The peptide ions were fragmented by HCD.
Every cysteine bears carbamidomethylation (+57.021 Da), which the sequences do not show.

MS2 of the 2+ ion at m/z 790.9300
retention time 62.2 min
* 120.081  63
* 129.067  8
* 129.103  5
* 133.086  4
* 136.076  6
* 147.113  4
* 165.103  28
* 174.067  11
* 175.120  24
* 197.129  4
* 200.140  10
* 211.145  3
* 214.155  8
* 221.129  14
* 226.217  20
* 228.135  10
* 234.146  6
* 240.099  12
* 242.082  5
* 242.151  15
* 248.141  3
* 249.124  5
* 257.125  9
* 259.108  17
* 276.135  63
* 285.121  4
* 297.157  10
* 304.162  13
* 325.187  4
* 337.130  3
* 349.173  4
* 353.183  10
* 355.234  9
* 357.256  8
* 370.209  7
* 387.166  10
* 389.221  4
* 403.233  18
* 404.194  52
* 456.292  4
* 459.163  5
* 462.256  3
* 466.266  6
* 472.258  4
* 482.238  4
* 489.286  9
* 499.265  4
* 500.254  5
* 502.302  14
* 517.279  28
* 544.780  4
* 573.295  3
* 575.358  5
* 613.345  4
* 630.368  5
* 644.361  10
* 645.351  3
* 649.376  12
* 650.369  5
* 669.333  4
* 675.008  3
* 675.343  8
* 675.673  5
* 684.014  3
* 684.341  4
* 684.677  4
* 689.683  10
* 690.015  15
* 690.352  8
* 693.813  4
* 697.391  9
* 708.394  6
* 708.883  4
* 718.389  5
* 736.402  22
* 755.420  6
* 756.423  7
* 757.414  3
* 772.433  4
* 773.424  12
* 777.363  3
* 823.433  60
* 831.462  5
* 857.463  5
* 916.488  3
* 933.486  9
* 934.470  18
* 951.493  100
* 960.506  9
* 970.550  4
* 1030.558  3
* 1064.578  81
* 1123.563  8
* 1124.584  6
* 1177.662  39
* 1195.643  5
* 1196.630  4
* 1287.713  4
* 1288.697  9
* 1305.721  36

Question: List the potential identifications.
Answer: FQQLIQSSFVVER
Estimated confidence: almost certain

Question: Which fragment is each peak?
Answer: 175.120 is y1, 304.162 is y2, 403.233 is y3, 502.302 is y4, 649.376 is y5, 736.402 is y6, 823.433 is y7, 951.493 is y8, 1064.578 is y9, 1177.662 is y10, 1305.721 is y11, 276.135 is b2, 404.194 is b3, 517.279 is b4, 630.368 is b5, 718.389 is y6-H2O, 933.486 is y8-H2O, 934.470 is y8-NH3, 1287.713 is y11-H2O, 1288.697 is y11-NH3, 644.361 is y11-H2O^2, 708.394 is y12-H2O^2, 708.883 is y12-NH3^2, 259.108 is b2-NH3, 387.166 is b3-NH3, 499.265 is b4-H2O, 500.254 is b4-NH3, 248.141 is a2, 489.286 is a4, 214.155 is int(QL-CO), 242.151 is int(QL), 257.125 is int(QQ), 355.234 is int(QLI), 370.209 is int(QQL), 120.081 is imm F